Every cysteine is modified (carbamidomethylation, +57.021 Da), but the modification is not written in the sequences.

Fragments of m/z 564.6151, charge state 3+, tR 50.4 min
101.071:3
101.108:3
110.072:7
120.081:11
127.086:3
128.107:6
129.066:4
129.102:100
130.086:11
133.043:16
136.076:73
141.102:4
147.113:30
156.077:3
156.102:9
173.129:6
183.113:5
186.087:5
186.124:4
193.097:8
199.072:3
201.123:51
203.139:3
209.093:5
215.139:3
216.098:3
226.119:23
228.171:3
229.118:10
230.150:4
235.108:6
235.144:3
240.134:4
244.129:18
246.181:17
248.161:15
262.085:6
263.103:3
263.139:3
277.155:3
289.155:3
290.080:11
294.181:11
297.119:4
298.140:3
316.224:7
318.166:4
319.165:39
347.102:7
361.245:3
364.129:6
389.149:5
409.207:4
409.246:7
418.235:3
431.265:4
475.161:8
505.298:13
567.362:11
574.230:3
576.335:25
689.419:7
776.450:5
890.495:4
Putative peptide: DICEGQVNSLAGSITK (confident)
Elemental formula: C69H118N20O27S
Calculated monoisotopic mass: 1690.8196 Da
Precursor error: +2.3 ppm
Explained intensity: 46%
Bonds covered: 10 of 15
From protein: Complement C3 (C3, F7BTW7)
Location: 1155-1170
Assignments:
101.071  Q immonium
101.108  K immonium
129.102  y1-H2O
130.086  y1-NH3
133.043  C(cam) immonium
147.113  y1
201.123  a2
216.098  internal AGS
229.118  b2
230.150  y2-H2O
248.161  y2
347.102  internal CEG
361.245  y3
389.149  b3
475.161  internal CEGQ
505.298  y5
576.335  y6
689.419  y7
776.450  y8
890.495  y9

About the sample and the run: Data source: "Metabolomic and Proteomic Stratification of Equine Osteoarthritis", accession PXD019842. Sample source (organism): Equus caballus. The sample: material: synovial fluid; extract: ProteoMiner depleted. The proteins had been digested by trypsin. MS/MS acquired on Q Exactive.